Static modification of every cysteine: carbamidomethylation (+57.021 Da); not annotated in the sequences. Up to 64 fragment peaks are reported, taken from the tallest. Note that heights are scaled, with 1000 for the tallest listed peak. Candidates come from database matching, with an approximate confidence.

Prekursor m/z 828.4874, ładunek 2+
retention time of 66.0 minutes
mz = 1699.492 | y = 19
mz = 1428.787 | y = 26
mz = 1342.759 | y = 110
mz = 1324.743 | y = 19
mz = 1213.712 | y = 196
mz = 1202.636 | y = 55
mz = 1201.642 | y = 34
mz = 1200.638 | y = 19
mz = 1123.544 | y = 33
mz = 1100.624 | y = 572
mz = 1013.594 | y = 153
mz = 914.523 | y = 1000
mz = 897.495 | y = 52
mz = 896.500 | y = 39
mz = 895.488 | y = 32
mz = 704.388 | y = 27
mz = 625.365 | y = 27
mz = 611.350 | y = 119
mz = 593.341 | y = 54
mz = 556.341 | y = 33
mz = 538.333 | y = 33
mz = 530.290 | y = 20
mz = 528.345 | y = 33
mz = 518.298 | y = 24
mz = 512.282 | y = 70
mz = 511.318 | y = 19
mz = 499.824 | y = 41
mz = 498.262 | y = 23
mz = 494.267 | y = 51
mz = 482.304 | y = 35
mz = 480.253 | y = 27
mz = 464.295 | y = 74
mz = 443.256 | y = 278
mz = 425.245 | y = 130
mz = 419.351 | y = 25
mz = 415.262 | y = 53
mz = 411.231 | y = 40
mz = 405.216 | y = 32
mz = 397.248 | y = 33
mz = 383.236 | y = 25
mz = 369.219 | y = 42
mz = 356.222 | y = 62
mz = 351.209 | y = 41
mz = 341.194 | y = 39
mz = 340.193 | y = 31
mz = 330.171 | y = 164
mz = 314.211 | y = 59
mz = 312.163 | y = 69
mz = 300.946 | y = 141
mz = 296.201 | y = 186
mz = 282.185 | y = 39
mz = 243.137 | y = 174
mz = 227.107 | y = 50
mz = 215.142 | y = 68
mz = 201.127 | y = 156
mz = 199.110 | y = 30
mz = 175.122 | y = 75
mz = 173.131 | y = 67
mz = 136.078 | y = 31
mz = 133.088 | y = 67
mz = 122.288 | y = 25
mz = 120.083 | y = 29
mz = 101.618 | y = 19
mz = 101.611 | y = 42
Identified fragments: 173.131 a(2) | 175.122 y(1) | 201.127 b(2) | 215.142 internal LT | 243.137 internal IE | 296.201 b(3)-H2O | 312.163 internal SIE-H2O | 314.211 b(3) | 330.171 internal SIE | 356.222 internal IEI | 397.248 internal ISVP | 405.216 y(3) | 415.262 a(4) | 425.245 b(4)-H2O | 443.256 b(4) | 518.298 y(4) | 528.345 a(5) | 538.333 b(5)-H2O | 556.341 b(5) | 625.365 b(6)-H2O | 704.388 y(5) | 897.495 y(7)-NH3 | 914.523 y(7) | 1013.594 y(8) | 1100.624 y(9) | 1213.712 y(10) | 1324.743 y(11)-H2O | 1342.759 y(11)
Best match: LSIEISVPLWLTER [very strong, 99%]
Precursor error: +18.6 ppm; Residues whose order the peaks leave open: L1-S2, P8-L9, T12-E13

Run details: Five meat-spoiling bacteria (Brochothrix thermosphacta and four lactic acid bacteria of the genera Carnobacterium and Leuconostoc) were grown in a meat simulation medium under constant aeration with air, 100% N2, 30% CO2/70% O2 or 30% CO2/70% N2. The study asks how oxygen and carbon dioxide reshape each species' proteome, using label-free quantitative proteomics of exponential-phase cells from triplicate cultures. Conditions of this sample: material: bacterial cells; medium: meat simulation medium; time: exponential growth phase. Proteins were digested with trypsin. How were the spectra acquired? On Q Exactive HF-X, using HCD.